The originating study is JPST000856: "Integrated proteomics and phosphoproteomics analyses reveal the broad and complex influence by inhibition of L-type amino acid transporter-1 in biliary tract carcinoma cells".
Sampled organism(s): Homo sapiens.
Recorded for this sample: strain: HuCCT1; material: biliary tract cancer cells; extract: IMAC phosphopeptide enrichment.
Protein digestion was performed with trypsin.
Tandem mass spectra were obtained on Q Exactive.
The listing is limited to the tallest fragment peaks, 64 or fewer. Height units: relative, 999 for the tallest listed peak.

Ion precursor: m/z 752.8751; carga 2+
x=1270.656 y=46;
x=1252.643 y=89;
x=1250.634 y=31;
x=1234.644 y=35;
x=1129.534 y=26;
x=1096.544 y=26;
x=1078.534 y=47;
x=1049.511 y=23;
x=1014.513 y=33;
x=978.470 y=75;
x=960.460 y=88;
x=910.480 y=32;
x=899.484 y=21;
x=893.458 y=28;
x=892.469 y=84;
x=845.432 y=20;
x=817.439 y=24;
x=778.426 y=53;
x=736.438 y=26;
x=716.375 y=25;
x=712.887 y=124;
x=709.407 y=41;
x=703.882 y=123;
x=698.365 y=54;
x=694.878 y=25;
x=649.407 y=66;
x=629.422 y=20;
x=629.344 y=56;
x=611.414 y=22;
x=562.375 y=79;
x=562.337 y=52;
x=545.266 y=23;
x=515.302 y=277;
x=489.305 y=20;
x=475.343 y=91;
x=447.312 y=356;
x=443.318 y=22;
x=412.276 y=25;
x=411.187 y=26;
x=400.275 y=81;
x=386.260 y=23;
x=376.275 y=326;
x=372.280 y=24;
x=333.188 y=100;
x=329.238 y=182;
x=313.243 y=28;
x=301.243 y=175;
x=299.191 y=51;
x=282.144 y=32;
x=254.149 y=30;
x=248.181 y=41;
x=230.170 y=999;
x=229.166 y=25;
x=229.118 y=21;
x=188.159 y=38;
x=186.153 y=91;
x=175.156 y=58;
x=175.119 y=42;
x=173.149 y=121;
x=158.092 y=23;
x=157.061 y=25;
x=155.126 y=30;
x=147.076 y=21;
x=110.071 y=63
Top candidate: (tmt)-VADNS(ph)FDAK(tmt)
Match confidence: 99%
Other candidates: none in contention
Modified residues: a TMT 6/10/11-plex tag on the N-terminus, phosphorylation on S5 and a TMT 6/10/11-plex tag on K9 | Chemical formula: C57[13C]8H104N13[15N]2O23P | Theoretical neutral mass: 1503.7376 Da | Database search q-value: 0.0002 | Protein: Nucleolar and coiled-body phosphoprotein 1 (NOLC1, Q14978) | Location: 639-647 | Protein's organism: Homo sapiens | Order taken from the database: none
Peaks accounted for: 230.170 whole tag, 301.243 a1, 329.238 b1, 372.280 a2, 376.275 y1, 400.275 b2, 447.312 y2, 515.302 b3, 562.337 y3, 629.344 b4, 698.365 b5-H3PO4, 703.882 p-H3PO4++, 709.407 y4, 778.426 y5-H3PO4, 845.432 b6-H3PO4, 892.469 y6-H3PO4, 960.460 b7-H3PO4, 1078.534 y8-H3PO4